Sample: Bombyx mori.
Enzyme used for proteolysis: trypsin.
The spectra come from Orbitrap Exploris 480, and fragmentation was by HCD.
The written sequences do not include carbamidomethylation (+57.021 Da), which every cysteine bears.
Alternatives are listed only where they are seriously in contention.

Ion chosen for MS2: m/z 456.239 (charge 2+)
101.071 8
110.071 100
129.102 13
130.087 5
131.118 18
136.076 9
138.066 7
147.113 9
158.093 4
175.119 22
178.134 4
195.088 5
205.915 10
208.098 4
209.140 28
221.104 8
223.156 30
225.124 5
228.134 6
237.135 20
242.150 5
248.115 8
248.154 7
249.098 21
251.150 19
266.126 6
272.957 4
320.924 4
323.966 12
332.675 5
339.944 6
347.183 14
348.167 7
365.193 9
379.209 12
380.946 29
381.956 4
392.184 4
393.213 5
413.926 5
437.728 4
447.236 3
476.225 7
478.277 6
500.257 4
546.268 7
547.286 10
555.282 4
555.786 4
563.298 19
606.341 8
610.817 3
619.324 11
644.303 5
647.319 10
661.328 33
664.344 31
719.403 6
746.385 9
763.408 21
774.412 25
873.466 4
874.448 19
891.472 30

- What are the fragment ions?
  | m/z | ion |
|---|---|
| 110.07 | H immonium |
| 158.09 | y1-NH3 |
| 175.12 | y1 |
| 223.16 | a2 |
| 251.15 | b2 |
| 347.18 | b3-H2O |
| 348.17 | b3-NH3 |
| 365.19 | b3 |
| 447.24 | precursor-H2O++ |
| 547.29 | y5 |
| 644.30 | y6-NH3 |
| 661.33 | y6 |
| 774.41 | y7 |

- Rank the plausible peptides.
  HLNSLGDR [0.98]

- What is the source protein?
  Ran-GTPase activating protein 1 C-terminal domain-containing protein (A0A8R1WH66), residues 427 to 434.

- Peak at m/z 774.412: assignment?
  Peak m/z 774.412 -> y7: the last 7 residues (LNSLGDR), charge 1+.

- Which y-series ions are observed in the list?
  y1, y5, y6 and y7.